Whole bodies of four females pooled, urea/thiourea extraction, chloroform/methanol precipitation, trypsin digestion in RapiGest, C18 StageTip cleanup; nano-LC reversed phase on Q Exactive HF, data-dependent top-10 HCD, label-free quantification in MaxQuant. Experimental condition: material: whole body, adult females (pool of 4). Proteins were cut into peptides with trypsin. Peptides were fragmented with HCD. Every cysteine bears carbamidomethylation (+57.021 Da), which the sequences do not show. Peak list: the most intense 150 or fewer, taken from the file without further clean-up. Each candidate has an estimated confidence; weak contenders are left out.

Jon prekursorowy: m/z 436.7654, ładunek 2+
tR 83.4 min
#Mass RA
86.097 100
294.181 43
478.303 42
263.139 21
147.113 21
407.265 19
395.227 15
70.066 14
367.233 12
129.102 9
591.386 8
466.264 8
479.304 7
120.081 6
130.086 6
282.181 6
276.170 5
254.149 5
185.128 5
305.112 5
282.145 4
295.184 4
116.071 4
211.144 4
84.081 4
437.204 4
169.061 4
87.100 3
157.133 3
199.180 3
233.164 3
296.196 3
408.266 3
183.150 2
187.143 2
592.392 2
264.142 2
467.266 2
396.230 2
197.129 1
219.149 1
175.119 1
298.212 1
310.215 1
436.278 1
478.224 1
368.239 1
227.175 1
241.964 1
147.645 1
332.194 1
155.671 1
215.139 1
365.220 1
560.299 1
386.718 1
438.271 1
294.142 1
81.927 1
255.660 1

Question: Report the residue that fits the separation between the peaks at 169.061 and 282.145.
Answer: Taking the difference yields 113.084, in agreement with leucine or isoleucine (L/I), residue mass 113.084.

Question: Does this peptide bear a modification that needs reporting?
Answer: Yes, it has cyclisation to pyroglutamate on the N-terminus.

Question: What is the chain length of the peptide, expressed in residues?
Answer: Peptide length = 8 residues.

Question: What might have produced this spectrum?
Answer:
- (-17.03)-QGLLAIFK (confident, 99%)

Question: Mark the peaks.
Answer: Imm-K-NH3 84.081; Imm-L/I 86.097; Imm-L/I 13C 87.100; Imm-F 120.081; y1-H2O 129.102; y1-NH3 130.086; y1 147.113; int. LA-CO 157.133; b2 169.061; int. LA 185.128; int. LL-CO 199.180; int. LL 227.175; a3 254.149; y2-H2O 276.170; b3 282.145; y2 294.181; y2 13C 295.184; y5^2 296.196; int. LLA 298.212; int. AIF 332.194; a4 367.233; a4 13C 368.239; b4 395.227; b4 13C 396.230; y3 407.265; y3 13C 408.266; a5 438.271; b5 466.264; b5 13C 467.266; y4 478.303; y4 13C 479.304; y5 591.386; y5 13C 592.392

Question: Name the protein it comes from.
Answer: Armadillo segment polarity protein (PSYICH_LOCUS15230, A0A9P0D6V0), residues 1201 to 1208.

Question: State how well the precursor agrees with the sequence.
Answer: theoretical_mz=436.7656; error=-0.6 ppm.

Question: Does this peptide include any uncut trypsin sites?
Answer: Count: 0.

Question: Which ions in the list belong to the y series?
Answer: y1, y2, y3, y4 and y5.